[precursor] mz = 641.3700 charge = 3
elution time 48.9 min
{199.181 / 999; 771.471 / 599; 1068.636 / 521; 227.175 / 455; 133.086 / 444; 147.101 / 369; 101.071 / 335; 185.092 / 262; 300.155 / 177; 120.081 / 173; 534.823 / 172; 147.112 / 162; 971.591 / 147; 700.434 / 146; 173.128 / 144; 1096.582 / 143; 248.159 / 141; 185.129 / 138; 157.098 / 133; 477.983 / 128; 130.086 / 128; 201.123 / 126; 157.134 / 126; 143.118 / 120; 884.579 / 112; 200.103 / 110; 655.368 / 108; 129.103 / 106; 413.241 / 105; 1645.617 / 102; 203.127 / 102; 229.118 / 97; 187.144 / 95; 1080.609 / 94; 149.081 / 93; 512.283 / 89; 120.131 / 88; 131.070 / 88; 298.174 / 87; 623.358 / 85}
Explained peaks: 101.071 [imm. Q], 129.103 [y1-H2O], 130.086 [y1-NH3], 147.112 [y1], 157.098 [int(PS-CO)], 157.134 [int(IA-CO)], 173.128 [int(SI-CO)], 185.092 [int(PS)], 185.129 [int(IA)], 199.181 [a2], 200.103 [int(AQ)], 201.123 [int(SI)], 227.175 [b2], 229.118 [int(DI)], 298.174 [int(PSI)], 300.155 [int(IAD)], 413.241 [b4], 534.823 [y10²⁺], 655.368 [b6], 700.434 [y6], 771.471 [y7], 971.591 [y9], 1068.636 [y10]
Ranking:
  LIADIEAQPSIAVQNVLK (good)
Intensity explained: 69%
Cleavages seen: 8 of 17
Neutral mass: 1921.088 Da
Order taken from the database: A3-D4, I5-E6, A7-Q8, S10-I11, V13-L17

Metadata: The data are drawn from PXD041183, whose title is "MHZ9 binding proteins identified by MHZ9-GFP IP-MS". The origin of the sample is Oryza sativa. Sample conditions: material: etiolated seedlings; treatment: ethylene; dose: 10 μL/L; time: 8 h ethylene, 2-day-old seedlings; extract: GFP-Trap immunoprecipitation. Enzyme: trypsin. Tandem mass spectra were obtained on Q Exactive.